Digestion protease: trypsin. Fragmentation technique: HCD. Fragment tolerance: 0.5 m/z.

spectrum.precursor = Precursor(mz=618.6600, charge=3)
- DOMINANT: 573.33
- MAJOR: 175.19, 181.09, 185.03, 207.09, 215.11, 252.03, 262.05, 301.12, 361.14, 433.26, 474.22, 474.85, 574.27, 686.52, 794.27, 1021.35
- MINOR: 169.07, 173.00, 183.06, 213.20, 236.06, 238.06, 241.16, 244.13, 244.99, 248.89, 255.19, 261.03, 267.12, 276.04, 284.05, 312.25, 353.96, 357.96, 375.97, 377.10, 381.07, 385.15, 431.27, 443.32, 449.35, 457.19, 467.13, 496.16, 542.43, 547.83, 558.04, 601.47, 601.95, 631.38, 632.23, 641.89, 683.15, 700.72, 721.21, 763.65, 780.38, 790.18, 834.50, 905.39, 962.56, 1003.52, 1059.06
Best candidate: [+57.0215]-DKEVSFEEFIVLVSR (prob. 70%)
Fragment assignments: b1 (173.00); y1 (175.19); y3 2+ (181.09); y2-H2O (244.13); y2 (262.05); b2-NH3 (284.05); b2 (301.12); y3 (361.14); y4-NH3 (457.19); y4 (474.22); y5 (573.33); y5 M+1 (574.27); y6 (686.52); y8 (962.56); b8 (1021.35)